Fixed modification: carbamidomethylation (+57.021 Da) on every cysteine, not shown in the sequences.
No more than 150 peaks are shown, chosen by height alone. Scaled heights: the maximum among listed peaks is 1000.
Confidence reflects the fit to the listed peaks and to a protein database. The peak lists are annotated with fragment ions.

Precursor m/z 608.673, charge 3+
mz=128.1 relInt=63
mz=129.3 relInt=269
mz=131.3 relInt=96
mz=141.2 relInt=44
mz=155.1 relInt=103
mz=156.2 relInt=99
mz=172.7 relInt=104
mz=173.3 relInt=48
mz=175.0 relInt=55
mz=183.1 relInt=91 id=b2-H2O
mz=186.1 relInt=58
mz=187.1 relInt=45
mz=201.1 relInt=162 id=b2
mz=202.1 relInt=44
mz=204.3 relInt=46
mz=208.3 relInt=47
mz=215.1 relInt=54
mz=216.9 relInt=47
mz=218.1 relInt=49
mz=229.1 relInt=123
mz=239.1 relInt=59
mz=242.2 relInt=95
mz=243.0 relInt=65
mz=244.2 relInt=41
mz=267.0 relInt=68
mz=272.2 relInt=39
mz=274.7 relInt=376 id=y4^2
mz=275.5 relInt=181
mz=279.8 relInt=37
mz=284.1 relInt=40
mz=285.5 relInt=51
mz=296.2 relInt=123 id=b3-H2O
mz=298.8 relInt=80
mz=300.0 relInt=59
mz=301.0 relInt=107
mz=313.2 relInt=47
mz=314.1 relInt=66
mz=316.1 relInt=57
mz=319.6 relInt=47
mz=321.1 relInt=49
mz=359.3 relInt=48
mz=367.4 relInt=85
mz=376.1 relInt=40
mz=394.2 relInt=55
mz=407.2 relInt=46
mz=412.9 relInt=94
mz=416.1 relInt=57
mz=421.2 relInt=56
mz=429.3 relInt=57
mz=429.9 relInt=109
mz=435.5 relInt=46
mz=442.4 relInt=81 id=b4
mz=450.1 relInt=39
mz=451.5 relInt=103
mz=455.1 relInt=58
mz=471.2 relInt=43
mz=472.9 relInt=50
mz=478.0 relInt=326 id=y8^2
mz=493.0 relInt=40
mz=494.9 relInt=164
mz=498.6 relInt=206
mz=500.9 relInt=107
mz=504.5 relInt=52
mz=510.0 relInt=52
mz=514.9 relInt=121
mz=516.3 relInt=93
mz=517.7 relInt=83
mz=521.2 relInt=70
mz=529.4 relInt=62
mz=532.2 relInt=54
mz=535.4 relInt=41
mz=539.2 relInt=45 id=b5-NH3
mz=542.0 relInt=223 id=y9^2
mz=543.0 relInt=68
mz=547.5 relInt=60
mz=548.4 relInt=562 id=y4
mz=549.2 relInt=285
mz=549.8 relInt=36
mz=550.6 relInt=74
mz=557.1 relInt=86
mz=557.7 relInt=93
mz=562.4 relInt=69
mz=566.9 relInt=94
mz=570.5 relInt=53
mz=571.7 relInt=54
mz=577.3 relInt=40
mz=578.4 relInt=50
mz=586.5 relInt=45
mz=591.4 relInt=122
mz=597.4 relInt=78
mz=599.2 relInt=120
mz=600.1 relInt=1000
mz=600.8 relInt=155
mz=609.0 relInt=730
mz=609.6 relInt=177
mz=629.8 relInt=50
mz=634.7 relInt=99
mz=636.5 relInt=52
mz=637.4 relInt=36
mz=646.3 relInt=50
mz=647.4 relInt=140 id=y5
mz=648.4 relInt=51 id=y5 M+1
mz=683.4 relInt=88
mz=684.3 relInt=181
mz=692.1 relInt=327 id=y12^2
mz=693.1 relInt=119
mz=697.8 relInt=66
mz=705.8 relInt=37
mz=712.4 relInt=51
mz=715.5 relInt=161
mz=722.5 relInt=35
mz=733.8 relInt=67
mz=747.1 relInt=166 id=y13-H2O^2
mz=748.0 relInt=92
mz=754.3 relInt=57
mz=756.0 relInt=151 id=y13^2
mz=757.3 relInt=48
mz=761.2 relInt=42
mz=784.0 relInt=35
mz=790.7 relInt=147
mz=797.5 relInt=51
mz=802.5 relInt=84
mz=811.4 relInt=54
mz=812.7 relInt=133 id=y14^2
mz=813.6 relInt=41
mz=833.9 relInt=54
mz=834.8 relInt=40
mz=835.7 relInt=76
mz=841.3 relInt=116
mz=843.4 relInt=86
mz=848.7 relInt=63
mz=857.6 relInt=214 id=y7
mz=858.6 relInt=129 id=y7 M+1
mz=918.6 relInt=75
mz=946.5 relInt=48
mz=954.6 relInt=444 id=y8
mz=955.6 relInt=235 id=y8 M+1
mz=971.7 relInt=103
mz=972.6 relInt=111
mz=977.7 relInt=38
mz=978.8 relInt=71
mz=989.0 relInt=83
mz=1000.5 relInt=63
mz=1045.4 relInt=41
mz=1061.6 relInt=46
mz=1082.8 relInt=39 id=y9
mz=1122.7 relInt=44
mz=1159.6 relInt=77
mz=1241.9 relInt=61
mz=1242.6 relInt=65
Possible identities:
  EALQNGEKPPLVPIYR, secure, 99%
Modifications: none
Molecular formula: C83H134N22O24
Calculated monoisotopic mass: 1822.9941 Da
Explained intensity: 26%
Protein match: Uncharacterized protein (KEC54_19565, A0AAX3WDK3)
Residues: 76-91
Taxon: Methylorubrum extorquens
Neutral mass: 1822.997 Da
Stretches of unproven order: E1-A2, N5-E7, P10-L11, P13-R16

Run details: Sample organism: Methylorubrum extorquens PA1. Experimental condition: strain: PA1; material: bacterial cells; setting: in planta (Arabidopsis thaliana phyllosphere). The digestion used trypsin. MS instrument: Orbitrap Fusion | fragmentation: HCD. Low-resolution MS/MS; allow 0.5 m/z on fragment masses.